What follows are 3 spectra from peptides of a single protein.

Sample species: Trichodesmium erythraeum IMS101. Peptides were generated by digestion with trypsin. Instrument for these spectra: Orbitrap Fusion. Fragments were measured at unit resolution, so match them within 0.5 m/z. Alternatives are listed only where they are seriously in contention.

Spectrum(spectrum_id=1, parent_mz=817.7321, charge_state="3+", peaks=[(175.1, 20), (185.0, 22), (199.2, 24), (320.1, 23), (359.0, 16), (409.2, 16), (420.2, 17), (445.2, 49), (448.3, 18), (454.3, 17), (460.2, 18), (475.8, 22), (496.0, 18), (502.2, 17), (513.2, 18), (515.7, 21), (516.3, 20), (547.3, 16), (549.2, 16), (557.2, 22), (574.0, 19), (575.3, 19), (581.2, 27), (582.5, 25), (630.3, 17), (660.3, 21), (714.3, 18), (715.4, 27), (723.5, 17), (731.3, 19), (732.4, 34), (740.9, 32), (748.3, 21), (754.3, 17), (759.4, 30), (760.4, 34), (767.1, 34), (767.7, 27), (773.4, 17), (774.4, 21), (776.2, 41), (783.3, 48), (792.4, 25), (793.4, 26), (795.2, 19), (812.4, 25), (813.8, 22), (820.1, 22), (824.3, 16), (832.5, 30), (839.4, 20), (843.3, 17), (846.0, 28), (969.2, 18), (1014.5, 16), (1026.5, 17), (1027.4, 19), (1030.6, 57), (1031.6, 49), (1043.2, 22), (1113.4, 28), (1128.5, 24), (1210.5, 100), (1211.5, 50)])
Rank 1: IAVAHDFIM(ox)NLPSGYNTMVGER
Probability: 99%
Other contenders: none found
Ions assigned: 1210.5 y11, 1211.5 y11 13C, 1113.4 y10, 1128.5 b10, 557.2 y10++, 185.0 b2, 175.1 y1, 460.2 y4, 723.5 y19+++, 1026.5 y9, 754.3 b7, 1014.5 b9

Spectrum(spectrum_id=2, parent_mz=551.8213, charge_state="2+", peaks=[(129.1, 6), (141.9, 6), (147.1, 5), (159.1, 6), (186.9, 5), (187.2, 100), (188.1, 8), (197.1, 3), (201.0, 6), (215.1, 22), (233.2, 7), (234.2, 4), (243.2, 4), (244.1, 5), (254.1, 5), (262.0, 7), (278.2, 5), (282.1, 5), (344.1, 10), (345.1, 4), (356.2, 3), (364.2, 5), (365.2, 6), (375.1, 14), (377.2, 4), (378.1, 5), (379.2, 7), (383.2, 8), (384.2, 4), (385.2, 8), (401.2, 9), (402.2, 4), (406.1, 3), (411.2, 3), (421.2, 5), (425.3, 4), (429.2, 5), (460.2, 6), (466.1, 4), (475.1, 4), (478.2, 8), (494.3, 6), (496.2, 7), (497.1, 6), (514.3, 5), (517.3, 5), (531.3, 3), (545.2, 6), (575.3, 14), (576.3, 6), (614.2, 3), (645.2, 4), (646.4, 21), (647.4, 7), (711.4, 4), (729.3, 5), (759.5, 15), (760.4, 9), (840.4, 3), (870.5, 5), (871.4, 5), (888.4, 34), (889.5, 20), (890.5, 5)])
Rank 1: TIEIASILDK
Probability: 99%
Other contenders: none found
Ions assigned: 187.2 a2, 888.4 y8, 215.1 b2, 646.4 y6, 889.5 y8 13C, 759.5 y7, 575.3 y5, 375.1 y3, 344.1 b3, 760.4 y7 13C, 262.0 y2, 647.4 y6 13C, 576.3 y5 13C, 129.1 y1-H2O, 429.2 a4, 870.5 y8-H2O, 244.1 y2-H2O, 147.1 y1, 197.1 b2-H2O

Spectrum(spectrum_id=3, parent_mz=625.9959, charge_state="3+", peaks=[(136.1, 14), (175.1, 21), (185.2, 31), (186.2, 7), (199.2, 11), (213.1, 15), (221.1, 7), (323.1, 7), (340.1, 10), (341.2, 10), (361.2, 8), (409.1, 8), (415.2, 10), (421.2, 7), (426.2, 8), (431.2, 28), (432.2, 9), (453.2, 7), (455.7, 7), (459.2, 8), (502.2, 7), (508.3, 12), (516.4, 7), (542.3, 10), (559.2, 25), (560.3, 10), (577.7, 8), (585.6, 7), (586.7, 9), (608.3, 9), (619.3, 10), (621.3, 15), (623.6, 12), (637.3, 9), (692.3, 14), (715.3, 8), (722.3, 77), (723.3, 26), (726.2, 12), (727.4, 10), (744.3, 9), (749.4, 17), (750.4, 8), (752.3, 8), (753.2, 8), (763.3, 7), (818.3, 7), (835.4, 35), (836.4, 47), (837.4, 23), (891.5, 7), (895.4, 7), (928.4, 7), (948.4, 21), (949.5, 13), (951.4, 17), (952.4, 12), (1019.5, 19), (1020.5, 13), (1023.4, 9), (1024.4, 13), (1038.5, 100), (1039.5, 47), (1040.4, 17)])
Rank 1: EKM(ox)PNQIAIIYQGQAR
Probability: 99%
Other contenders: none found
Ions assigned: 722.3 y6, 835.4 y7, 431.2 y4, 559.2 y5, 948.4 y8, 175.1 y1, 1019.5 y9, 136.1 immonium Y, 1020.5 y9 13C, 949.5 y8 13C, 726.2 b6-H2O, 560.3 y5 13C, 542.3 y5-NH3, 744.3 b6, 432.2 y4 13C, 752.3 b13++, 577.7 b10++, 818.3 y7-NH3, 502.2 b4, 928.4 b8, 455.7 b8-H2O++

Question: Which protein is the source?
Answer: Cyclic nucleotide-regulated ABC bacteriocin/lantibiotic exporters (Tery_1352, Q116A9).

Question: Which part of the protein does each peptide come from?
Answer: EKMPNQIAIIYQGQAR (54-69), TIEIASILDK (186-195), IAVAHDFIMNLPSGYNTMVGER (872-893).

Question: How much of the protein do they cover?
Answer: Of 999 residues, they cover 48 (5%).